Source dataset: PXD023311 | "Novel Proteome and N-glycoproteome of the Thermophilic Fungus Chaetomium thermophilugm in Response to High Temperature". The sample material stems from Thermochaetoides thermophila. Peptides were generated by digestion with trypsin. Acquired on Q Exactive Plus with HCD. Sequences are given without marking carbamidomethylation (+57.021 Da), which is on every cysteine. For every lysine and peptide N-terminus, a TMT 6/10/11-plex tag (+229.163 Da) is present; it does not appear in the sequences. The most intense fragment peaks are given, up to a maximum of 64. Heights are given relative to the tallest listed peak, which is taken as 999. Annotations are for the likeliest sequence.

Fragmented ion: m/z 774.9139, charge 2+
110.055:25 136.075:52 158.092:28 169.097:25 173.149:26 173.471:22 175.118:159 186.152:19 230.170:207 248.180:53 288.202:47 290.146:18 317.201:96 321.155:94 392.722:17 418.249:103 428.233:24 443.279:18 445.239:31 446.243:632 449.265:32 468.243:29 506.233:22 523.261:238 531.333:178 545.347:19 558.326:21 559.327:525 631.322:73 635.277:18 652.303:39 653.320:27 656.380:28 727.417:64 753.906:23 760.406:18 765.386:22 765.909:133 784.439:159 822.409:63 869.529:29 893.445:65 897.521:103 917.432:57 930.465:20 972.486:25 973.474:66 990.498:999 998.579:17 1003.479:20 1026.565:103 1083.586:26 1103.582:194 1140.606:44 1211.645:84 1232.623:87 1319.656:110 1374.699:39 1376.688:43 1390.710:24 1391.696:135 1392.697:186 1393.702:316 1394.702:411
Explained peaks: 175.118: y1, 523.261: y5, 652.303: y6, 765.386: y7, 822.409: y8, 893.445: y9, 990.498: y10, 1103.582: y11, 1232.623: y12, 317.201: b1, 446.243: b2, 559.327: b3, 656.380: b4, 727.417: b5, 784.439: b6, 897.521: b7, 1026.565: b8, 1083.586: b9, 1140.606: b10, 1211.645: b11, 1374.699: b12, 158.092: y1-NH3, 321.155: y2-NH3, 506.233: y5-NH3, 635.277: y6-NH3, 972.486: y10-H2O, 973.474: y10-NH3, 428.233: b2-H2O, 418.249: a2, 531.333: a3, 869.529: a7, 765.909: precursor-H2O++, 169.097: internal-PA, 468.243: internal-PAGIE, 136.075: Y immonium, 230.170: whole tag
Best hit: SEIPAGIEGGAYR (prob. 0.99)
Error: -0.9 ppm; Matched intensity: 72%; Bond coverage: 12 of 12